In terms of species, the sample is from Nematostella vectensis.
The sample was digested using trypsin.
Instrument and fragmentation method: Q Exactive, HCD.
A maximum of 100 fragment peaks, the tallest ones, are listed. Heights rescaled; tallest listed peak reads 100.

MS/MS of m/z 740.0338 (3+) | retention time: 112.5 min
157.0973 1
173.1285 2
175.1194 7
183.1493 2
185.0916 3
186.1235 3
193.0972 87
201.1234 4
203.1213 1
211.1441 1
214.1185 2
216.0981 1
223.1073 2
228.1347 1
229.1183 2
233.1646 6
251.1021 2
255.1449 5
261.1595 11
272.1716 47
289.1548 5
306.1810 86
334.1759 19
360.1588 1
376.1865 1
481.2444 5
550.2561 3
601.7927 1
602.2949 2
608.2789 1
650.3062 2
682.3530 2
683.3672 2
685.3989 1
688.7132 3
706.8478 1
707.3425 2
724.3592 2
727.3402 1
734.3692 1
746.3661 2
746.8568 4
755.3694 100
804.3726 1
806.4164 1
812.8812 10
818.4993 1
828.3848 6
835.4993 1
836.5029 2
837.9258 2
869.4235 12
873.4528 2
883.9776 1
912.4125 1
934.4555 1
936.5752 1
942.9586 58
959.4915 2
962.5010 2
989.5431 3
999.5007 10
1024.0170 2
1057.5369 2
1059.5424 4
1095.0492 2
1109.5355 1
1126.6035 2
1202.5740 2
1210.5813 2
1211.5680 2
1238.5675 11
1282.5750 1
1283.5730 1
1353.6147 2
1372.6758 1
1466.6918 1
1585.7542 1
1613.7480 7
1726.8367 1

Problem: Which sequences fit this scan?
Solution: [Carbamidomethyl]-YLFIDPLAERDTYYEPR (prob. 85%)

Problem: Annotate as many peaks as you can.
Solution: 175.1194 is y_1, 183.1493 is internal-PL-28, 193.0972 is a_1, 201.1234 is internal-ID-28, 211.1441 is internal-PL, 229.1183 is internal-ID, 233.1646 is internal-LF-28, 255.1449 is y_2-17, 261.1595 is internal-LF, 272.1716 is y_2, 306.1810 is a_2, 334.1759 is b_2, 376.1865 is internal-FID, 481.2444 is b_3, 550.2561 is y_8(2+), 650.3062 is y_10(2+), 682.3530 is internal-PLAERD, 706.8478 is y_11(2+), 727.3402 is y_5, 746.8568 is y_12-17(2+), 755.3694 is y_12(2+), 804.3726 is y_13-17(2+), 806.4164 is b_6, 812.8812 is y_13(2+), 828.3848 is y_6, 869.4235 is y_14(2+), 934.4555 is y_15-17(2+), 942.9586 is y_15(2+), 999.5007 is y_16(2+), 1282.5750 is y_10-17, 1283.5730 is y_10-17+i, 1372.6758 is b_11-18